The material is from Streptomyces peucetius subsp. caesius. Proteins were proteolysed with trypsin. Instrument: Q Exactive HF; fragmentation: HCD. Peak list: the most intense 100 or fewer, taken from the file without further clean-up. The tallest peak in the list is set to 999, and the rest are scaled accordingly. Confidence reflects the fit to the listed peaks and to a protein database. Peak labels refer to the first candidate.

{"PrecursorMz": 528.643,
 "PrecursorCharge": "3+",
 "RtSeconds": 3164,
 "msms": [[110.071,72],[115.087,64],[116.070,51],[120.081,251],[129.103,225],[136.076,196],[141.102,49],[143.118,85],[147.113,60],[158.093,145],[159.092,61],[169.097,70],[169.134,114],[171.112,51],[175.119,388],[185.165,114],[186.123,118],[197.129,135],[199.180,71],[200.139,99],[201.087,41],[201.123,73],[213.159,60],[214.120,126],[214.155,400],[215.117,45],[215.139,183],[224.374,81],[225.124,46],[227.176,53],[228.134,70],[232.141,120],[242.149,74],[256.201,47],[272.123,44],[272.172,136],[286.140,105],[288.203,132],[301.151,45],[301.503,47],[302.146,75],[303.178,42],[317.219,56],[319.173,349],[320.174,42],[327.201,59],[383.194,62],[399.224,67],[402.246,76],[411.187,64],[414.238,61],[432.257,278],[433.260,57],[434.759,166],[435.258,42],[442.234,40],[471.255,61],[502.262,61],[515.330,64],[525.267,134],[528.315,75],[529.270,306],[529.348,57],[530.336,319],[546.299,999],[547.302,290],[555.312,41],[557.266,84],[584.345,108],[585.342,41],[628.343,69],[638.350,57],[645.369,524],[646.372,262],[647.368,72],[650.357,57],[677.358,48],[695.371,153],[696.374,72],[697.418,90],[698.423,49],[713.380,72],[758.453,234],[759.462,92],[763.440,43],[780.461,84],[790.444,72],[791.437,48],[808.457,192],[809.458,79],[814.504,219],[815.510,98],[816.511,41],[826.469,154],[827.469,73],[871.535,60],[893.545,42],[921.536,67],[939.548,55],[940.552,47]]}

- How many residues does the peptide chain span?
  15 residues long.

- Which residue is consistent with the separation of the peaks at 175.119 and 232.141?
  Taking the difference yields 57.022, in agreement with glycine (G), residue mass 57.021.

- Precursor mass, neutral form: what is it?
  (m/z − 1.00728) × 3 = 1582.907 Da.

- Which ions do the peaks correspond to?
  175.12 [y1] | 232.14 [y2] | 319.17 [y3] | 432.26 [y4] | 546.30 [y5] | 645.37 [y6] | 758.45 [y7] | 871.54 [y8] | 713.38 [b7] | 826.47 [b8] | 939.55 [b9] | 158.09 [y1-NH3] | 215.12 [y2-NH3] | 302.15 [y3-NH3] | 628.34 [y6-NH3] | 225.12 [b2-H2O] | 525.27 [b5-H2O] | 695.37 [b7-H2O] | 808.46 [b8-H2O] | 921.54 [b9-H2O] | 215.14 [a2] | 143.12 [int(LG-CO)] | 171.11 [int(LG)] | 185.17 [int(LV-CO)] | 186.12 [int(GK)] | 199.18 [int(LI-CO)] | 200.14 [int(NL-CO)] | 201.12 [int(LS)] | 213.16 [int(LV)] | 214.12 [int(VN)] | 227.18 [int(LI)] | 228.13 [int(NL)] | 286.14 [int(DGL)] | 301.15 [int(GKD)] | 327.20 [int(LVN)] | 399.22 [int(DGLI)] | 414.24 [int(LGKD)] | 320.17 [y3 isotope] | 433.26 [y4 isotope] | 547.30 [y5 isotope] | 646.37 [y6 isotope] | 696.37 [b7-H2O isotope] | 759.46 [y7 isotope] | 809.46 [b8-H2O isotope] | 827.47 [b8 isotope] | 940.55 [b9 isotope]

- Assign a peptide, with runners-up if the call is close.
  ELGKDGLILVNLSGR
Match confidence: confident, 99%

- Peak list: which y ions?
  y1, y2, y3, y4, y5, y6, y7 and y8.

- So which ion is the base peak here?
  m/z 546.299 corresponds to y5, i.e. the last 5 residues (NLSGR), charge 1+.

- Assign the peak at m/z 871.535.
  m/z: 871.535 | Ion: y8 | Description: the last 8 residues (ILVNLSGR), charge 1+